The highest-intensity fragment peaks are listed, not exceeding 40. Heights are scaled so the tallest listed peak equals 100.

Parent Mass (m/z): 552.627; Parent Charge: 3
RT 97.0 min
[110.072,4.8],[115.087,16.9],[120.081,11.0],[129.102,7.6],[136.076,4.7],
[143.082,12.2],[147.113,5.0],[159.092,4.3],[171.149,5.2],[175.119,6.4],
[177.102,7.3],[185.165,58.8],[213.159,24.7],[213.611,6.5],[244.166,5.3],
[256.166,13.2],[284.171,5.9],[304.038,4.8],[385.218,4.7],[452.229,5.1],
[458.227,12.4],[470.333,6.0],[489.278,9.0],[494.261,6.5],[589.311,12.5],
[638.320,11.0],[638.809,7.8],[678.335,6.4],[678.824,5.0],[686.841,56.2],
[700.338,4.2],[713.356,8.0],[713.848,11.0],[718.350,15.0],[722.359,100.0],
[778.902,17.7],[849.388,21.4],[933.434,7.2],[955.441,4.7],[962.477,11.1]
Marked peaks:
y1 +R	175.119
y4 +LNS	489.278
y7 +EWE	933.434
y9 2+ +WR	638.320
y10 2+ +P	686.841
y10 3+	458.227
y11 2+ +A	722.359
y12 2+ +I	778.902
b2 +VI	213.159
y11-H2O 2+	713.356
y11-NH3 2+	713.848
a2	185.165
imm. W	159.092
Putative peptide: VIAPWREWELNSR, probability 99%
Modified residues: none | Chemical formula: C76H114N22O20 | Backbone bonds with an ion: 7 of 12 | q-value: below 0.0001 | Source protein: Argininosuccinate synthase (argG, A0AAI8MPP7) | Protein positions: 143-155 | Protein's organism: Helicobacter cinaedi | Order not shown by the fragments: W5-R6, E7-E9, L10-S12

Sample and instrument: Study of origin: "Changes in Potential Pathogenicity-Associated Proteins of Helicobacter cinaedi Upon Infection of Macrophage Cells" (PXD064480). Sample origin: Helicobacter cinaedi CCUG 18818 = ATCC BAA-847. Sample conditions: strain: ATCC BAA-847. Proteins were subjected to digestion with trypsin. The mass spectrometer used for acquisition was Q Exactive HF.